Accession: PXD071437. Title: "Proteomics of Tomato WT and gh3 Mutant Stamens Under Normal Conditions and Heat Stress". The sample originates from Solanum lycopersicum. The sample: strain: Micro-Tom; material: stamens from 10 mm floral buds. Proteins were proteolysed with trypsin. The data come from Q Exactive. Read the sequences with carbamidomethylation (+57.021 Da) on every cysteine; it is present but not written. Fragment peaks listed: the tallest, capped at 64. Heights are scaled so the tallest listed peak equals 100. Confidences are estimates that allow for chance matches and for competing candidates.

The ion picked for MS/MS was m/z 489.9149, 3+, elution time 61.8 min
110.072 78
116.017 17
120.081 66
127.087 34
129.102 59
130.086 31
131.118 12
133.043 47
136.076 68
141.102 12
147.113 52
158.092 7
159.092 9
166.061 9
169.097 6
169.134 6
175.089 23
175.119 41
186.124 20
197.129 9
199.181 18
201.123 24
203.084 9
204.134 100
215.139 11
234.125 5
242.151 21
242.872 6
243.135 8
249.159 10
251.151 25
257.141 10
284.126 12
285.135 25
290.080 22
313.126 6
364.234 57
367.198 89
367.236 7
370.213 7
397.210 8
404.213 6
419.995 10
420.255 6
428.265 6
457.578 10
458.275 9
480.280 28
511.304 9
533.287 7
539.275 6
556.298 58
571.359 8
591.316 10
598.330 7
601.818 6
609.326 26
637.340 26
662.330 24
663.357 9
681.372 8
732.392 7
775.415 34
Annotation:
mz,ion
147.11,y1 +K
204.13,y2 +G
367.20,y3 +Y
480.28,y4 +I
609.33,y5 +E
364.23,b3 +LIH
511.30,b4 +F
598.33,b5 +S
129.10,y1-H2O
130.09,y1-NH3
186.12,y2-H2O
591.32,y5-H2O
681.37,b6-H2O
199.18,a2
215.14,int(EI-CO)
243.14,int(EI)
251.15,int(IH)
257.14,int(HF-CO)
285.14,int(HF)
290.08,int(CE)
110.07,Imm-H
120.08,Imm-F
133.04,Imm-C(cam)
136.08,Imm-Y
Likeliest peptide: LIHFSTCEIYGK
Probability correct: 98%
Runners-up: none close
Mods: only the fixed ones
Chemical formula: C67H102N16O19S
Calculated mass: 1466.7228 Da
Backbone bonds with an ion: 8 of 11
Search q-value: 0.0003
From protein: NAD-dependent epimerase/dehydratase domain-containing protein (A0A3Q7H001)
Residues whose order the peaks leave open: L1-H3, T6-C7